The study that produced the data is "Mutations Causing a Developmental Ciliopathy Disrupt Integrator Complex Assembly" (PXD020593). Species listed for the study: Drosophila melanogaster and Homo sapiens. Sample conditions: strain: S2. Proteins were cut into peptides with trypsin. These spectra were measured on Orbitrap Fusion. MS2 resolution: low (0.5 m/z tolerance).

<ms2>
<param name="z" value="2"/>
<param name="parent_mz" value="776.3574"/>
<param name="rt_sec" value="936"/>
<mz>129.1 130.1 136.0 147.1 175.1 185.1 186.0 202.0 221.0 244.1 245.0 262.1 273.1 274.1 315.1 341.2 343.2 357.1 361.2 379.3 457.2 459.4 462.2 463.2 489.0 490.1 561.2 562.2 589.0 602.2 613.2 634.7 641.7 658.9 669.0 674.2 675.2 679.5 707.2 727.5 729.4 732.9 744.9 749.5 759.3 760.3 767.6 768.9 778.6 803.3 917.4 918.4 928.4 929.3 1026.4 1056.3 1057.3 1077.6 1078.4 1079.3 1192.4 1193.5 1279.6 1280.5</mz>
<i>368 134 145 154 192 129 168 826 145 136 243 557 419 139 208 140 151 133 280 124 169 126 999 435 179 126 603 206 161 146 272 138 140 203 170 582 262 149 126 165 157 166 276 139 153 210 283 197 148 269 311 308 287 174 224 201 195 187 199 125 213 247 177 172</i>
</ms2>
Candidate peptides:
1. SNASDC(+57.02)NEIVTVSR: confident, 99%
Modified residues: carbamidomethylation on C6
Formula: C60H102N20O26S
Monoisotopic mass: 1550.6995 Da
Share of listed intensity explained: 51%
Observed mass: 1550.700 Da
Fragment matches:
- y4, 462.2
- b2, 202.0
- y5, 561.2
- y6, 674.2
- y2, 262.1
- b3, 273.1
- y8, 917.4
- precursor-H2O²⁺, 767.6
- y3, 361.2
- y7, 803.3
- y6 13C, 675.2
- a3 or y2-NH3, 245.0
- y10, 1192.4
- y5 13C, 562.2
- y1, 175.1
- y9, 1077.6
- y11, 1279.6
- y11 13C, 1280.5
- b5-H2O, 457.2
- y13²⁺, 732.9
- b4-NH3 or y3-H2O, 343.2
- y2-H2O, 244.1
- b2-NH3, 185.1
- y8²⁺, 459.4